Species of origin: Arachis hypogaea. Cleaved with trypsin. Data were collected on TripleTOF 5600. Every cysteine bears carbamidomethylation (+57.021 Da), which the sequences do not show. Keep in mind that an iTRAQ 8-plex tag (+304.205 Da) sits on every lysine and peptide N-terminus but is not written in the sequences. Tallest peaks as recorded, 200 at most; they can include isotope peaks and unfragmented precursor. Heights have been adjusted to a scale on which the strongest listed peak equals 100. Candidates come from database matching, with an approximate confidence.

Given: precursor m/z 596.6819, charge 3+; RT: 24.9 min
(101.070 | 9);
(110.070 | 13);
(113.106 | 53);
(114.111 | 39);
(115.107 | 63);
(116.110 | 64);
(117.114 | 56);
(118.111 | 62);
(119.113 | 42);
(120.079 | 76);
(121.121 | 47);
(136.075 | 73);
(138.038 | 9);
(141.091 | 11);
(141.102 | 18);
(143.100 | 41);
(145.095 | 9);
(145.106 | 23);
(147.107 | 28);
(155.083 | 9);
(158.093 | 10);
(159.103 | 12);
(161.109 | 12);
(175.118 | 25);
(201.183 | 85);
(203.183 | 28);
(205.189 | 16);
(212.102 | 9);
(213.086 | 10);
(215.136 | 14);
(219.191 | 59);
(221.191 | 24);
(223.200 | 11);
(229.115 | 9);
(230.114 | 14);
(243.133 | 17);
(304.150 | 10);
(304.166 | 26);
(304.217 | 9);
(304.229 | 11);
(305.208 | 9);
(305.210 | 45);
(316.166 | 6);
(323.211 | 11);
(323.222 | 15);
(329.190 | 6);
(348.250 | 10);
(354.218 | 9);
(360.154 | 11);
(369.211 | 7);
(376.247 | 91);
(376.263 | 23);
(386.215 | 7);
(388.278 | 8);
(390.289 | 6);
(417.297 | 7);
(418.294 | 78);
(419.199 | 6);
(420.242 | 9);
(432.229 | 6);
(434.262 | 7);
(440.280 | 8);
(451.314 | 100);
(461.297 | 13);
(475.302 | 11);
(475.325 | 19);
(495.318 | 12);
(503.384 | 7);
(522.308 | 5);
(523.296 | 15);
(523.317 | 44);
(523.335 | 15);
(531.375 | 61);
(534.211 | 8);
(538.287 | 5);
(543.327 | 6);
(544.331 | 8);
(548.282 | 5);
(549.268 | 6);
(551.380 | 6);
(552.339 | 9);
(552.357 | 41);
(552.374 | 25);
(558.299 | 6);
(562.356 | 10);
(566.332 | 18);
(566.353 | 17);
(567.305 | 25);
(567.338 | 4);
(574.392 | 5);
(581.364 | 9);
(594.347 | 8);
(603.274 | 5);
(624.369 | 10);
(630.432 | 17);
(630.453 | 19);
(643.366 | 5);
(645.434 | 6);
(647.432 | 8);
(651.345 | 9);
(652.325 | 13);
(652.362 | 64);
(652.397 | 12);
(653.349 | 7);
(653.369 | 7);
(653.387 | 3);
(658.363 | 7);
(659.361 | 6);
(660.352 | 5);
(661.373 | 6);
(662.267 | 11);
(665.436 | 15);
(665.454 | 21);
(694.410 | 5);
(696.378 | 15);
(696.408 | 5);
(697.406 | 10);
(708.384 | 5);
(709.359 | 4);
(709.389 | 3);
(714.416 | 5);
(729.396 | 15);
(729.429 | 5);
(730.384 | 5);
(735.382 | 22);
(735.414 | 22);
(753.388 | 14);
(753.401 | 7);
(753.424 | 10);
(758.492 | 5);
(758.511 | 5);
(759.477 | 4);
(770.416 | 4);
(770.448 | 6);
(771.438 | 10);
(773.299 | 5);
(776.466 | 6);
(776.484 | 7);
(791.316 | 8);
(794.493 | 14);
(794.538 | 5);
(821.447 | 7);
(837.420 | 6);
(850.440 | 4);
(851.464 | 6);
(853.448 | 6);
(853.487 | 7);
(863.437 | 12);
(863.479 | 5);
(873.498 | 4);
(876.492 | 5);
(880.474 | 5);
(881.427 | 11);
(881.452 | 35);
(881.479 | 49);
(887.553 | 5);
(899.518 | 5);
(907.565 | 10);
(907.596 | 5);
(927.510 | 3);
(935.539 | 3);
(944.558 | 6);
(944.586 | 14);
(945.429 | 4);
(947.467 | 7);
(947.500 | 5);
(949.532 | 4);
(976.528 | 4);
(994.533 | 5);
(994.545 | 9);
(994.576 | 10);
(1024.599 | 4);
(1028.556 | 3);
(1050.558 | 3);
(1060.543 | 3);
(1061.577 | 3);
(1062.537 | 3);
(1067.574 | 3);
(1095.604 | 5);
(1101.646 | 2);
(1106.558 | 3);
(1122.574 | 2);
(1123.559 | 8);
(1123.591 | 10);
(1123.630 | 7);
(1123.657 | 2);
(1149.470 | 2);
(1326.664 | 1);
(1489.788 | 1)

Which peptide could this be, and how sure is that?
AFETQLELTK (0.99)

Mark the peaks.
- imm Q, 101.070
- tag reporter, 113.106
- tag reporter, 114.111
- tag reporter, 115.107
- tag reporter, 116.110
- tag reporter, 117.114
- tag reporter, 118.111
- tag reporter, 119.113
- tag reporter, 121.121
- cleaved tag, 305.210
- a1, 348.250
- b1, 376.247
- y1, 451.314
- a2, 495.318
- b2, 523.317
- y2, 552.374
- a3, 624.369
- y3-H2O, 647.432
- b3, 652.362
- b3 13C, 653.369
- y3, 665.454
- b4-H2O, 735.382
- b4, 753.401
- y4-H2O, 776.484
- y4, 794.493
- b5-H2O, 863.437
- b5, 881.479
- y5, 907.565
- b6-H2O, 976.528
- b6, 994.545
- b7-NH3, 1106.558
- b7, 1123.591

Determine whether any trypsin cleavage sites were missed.
Count: 0.

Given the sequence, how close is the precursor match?
Calculation gives m/z 596.6836, hence an error of -2.9 ppm.

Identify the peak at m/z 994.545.
m/z 994.545 corresponds to b6, i.e. the first 6 residues (AFETQL), charge 1+.